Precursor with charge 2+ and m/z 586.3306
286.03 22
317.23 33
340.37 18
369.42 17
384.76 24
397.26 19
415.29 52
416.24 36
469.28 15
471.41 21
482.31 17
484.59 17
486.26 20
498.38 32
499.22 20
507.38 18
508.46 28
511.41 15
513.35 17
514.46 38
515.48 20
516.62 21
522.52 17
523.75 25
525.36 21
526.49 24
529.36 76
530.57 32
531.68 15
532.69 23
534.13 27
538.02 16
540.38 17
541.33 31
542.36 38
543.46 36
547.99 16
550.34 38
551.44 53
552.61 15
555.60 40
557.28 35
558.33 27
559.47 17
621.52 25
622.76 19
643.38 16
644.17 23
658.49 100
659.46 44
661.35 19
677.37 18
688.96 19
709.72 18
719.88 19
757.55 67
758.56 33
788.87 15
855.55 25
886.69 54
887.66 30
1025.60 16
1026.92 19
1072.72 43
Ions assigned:
- 317.23: y2
- 757.55: y6
- 886.69: y7
- 415.29: b3
- 855.55: b7
- 1025.60: b8
- 397.26: b3-H2O
- 758.56: y6 13C
- 887.66: y7 13C
Candidates:
- K(+42.01)DEEIVVK(+42.01)K [0.95]
Molecular formula: C52H90N12O18
Theoretical neutral mass: 1170.6496 Da
Share of listed intensity explained: 18%
Cleavages seen: 4 of 8
Precursor neutral mass: 1170.647 Da

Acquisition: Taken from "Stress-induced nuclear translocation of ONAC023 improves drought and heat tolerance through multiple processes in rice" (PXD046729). Taxonomy: Oryza sativa. The sample: strain: Zhonghua 11 (japonica); material: seedlings; extract: anti-FLAG immunoprecipitation, in-gel trypsin digest. Spectrometer: LTQ Orbitrap Velos. Fragment masses are of low resolution, good to about 0.5 m/z.